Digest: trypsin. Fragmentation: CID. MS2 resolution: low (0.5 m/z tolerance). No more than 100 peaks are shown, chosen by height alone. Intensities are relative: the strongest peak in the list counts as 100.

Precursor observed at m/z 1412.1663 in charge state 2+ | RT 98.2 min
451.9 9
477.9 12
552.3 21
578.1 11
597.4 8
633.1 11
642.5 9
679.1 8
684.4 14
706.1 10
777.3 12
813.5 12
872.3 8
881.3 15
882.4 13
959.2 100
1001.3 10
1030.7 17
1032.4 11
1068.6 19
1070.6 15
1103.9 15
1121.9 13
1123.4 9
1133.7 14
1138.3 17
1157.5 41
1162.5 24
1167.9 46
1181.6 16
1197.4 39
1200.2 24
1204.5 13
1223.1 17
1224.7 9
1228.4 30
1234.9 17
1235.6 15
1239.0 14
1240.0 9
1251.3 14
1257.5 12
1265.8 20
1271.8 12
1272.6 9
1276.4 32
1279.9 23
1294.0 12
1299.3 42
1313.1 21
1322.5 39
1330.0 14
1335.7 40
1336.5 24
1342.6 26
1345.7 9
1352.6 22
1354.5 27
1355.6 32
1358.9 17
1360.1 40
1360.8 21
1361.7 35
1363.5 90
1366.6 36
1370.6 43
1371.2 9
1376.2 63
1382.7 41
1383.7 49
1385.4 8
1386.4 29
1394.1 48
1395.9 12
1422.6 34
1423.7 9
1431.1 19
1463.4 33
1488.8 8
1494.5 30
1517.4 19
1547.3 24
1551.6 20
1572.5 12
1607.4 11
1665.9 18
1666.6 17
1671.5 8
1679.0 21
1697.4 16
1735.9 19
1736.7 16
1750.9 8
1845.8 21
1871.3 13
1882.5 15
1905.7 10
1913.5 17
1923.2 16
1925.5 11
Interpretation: ESLYFMETSALESTNVEDAFAEVLK 0.90
Formula: C125H191N27O45S
Precursor mass error: -1.0 ppm
Explained intensity: 9%
Backbone bonds with an ion: 6 of 24
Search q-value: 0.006
Observed mass: 2822.318 Da
Peaks accounted for: 777.3: y7; 872.3: a7; 1001.3: b8; 1070.6: b9-H2O; 1335.7: y12; 1336.5: y12 13C; 1422.6: y13; 1423.7: y13 13C; 1488.8: b13; 1551.6: y14; 1735.9: y16